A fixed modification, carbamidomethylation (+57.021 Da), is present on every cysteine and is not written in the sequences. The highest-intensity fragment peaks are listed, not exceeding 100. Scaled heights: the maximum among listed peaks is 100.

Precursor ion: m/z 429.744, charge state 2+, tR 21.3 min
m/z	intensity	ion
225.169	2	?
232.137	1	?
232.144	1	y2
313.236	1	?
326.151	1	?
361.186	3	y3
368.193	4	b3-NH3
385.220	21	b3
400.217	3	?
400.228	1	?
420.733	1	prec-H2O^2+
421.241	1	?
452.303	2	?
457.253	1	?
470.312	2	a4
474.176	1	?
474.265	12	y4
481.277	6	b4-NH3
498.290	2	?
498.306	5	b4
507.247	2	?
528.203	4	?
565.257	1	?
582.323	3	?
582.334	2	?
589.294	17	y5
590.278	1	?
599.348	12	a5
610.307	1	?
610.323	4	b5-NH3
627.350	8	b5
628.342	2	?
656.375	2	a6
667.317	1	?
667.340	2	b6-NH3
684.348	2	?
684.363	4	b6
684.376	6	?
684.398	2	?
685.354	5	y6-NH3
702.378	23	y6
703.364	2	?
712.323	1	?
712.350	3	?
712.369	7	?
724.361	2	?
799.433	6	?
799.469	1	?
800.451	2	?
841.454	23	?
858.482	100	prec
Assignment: RIDIEGR, probability 99%
Molecular formula: C35H63N13O12
Calculated monoisotopic mass: 857.4719 Da
Residues whose order the peaks leave open: none

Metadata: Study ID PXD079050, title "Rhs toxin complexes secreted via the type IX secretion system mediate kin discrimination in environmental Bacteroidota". The material is from Chryseobacterium nematophagum. Sample conditions: material: culture supernatant (secreted proteins); time: overnight culture; extract: TCA precipitation. The digest was prepared with trypsin. For these measurements the instrument was timsTOF HT.